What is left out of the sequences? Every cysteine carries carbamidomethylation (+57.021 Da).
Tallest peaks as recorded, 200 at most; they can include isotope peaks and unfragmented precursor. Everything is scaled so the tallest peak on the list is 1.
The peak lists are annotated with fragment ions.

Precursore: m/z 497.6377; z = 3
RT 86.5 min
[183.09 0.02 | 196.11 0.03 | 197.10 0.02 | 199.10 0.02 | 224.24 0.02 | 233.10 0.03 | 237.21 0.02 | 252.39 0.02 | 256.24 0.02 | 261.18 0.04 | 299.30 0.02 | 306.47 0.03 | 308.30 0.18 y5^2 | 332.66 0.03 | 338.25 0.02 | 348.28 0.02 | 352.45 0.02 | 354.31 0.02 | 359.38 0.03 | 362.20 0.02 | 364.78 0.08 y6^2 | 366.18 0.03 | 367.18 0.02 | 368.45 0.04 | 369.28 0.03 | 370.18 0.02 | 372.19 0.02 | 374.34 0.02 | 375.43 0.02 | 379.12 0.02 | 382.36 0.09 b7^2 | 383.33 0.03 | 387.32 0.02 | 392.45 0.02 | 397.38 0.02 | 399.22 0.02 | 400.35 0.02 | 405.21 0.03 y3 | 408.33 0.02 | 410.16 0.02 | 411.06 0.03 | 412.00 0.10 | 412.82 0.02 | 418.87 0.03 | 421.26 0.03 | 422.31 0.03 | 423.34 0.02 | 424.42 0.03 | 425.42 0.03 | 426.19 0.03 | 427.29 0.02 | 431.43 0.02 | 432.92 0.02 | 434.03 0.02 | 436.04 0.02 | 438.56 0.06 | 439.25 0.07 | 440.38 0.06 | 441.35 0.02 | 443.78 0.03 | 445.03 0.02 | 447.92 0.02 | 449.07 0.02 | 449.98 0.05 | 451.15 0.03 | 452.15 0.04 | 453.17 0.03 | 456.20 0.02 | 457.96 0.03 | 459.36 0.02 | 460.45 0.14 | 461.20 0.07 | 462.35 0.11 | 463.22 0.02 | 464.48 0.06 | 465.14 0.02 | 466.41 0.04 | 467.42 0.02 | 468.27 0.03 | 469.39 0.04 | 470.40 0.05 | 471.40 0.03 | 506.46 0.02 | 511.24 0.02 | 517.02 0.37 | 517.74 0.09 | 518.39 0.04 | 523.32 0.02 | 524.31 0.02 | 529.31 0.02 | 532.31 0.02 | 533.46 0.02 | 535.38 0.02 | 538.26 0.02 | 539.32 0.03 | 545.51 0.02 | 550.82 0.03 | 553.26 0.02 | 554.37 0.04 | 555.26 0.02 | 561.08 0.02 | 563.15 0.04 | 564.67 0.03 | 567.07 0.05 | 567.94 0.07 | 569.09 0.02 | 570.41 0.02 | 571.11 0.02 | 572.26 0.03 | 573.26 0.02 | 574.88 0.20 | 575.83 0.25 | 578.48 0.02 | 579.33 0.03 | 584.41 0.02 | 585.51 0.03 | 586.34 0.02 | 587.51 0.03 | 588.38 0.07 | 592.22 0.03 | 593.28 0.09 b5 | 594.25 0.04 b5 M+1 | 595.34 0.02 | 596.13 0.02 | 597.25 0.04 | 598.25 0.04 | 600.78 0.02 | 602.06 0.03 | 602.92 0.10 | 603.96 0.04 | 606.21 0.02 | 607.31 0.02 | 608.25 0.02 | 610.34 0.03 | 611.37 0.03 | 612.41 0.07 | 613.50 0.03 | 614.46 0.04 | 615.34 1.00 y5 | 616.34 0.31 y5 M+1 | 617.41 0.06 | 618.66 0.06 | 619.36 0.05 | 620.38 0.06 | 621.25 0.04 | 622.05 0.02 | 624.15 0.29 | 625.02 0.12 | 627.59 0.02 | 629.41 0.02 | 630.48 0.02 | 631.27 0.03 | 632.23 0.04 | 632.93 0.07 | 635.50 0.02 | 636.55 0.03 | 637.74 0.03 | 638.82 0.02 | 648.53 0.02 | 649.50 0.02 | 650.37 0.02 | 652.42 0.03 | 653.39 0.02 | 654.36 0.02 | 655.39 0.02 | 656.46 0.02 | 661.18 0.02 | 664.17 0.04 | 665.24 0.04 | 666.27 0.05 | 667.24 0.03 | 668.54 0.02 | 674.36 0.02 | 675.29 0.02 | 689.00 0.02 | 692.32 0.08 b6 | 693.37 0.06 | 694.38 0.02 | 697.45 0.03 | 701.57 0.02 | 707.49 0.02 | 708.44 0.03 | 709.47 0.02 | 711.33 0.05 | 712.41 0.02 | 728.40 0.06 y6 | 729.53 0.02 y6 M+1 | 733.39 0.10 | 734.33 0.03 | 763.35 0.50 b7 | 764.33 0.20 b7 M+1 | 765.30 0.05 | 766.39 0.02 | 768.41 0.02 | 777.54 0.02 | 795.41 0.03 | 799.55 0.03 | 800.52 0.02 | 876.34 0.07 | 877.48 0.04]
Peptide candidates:
1) VHQLDVAIPLHLK(+8.01) | near certain, 99%
Modifications: a heavy SILAC label on K13; Monoisotopic mass: 1489.8860 Da; Share of listed intensity explained: 28%; Backbone bonds with an ion: 5 of 12; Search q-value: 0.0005; Protein's organism: Homo sapiens; Observed mass: 1489.891 Da; Order not shown by the fragments: V1-D5, P9-L10, H11-K13

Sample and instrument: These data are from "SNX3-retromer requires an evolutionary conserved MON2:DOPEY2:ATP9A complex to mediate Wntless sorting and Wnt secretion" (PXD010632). The sample was prepared from Homo sapiens. Conditions of this sample: strain: RPE-1; material: cell lysate; extract: GFP nanotrap immunoprecipitation; silac channels: GFP (light), GFP-SNX3 (medium), GFP-SNX12 (heavy). Proteins were proteolysed with trypsin. Instrument: LTQ Orbitrap Velos; fragmentation: CID. MS2 resolution: low (0.5 m/z tolerance).